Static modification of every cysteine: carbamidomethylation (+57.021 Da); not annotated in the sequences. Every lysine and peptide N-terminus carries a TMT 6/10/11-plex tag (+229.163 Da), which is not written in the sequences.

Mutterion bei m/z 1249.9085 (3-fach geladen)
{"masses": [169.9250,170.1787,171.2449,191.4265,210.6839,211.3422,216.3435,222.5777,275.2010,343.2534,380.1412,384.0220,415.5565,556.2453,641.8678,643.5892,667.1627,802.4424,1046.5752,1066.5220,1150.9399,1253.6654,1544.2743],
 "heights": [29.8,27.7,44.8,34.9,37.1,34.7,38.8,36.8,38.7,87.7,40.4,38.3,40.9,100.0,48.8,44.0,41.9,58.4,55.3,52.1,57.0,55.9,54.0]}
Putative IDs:
- IIWCPFIPEESEDCCEESSPTVALLHEDR, 0.60
Measured neutral mass: 3746.704 Da
Ions assigned: 556.2453 (y4) | 343.2534 (b1) | 802.4424 (b4) | 1046.5752 (b6)

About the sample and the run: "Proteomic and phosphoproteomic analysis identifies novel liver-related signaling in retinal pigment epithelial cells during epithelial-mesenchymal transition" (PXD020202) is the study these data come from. Sample from Homo sapiens. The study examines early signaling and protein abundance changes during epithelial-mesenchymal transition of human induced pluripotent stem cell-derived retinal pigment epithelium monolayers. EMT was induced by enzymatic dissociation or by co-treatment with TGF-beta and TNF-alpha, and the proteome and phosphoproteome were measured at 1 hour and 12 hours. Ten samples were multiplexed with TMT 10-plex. Recorded for this sample: strain: hiPSC-derived retinal pigment epithelium (from IMR-90 fibroblast iPSCs); material: cells. The sample was digested using trypsin. The experiment used Q Exactive as its mass spectrometer. The peak lists were processed by MaxQuant, which moves fragments of known charge to their 1+ m/z.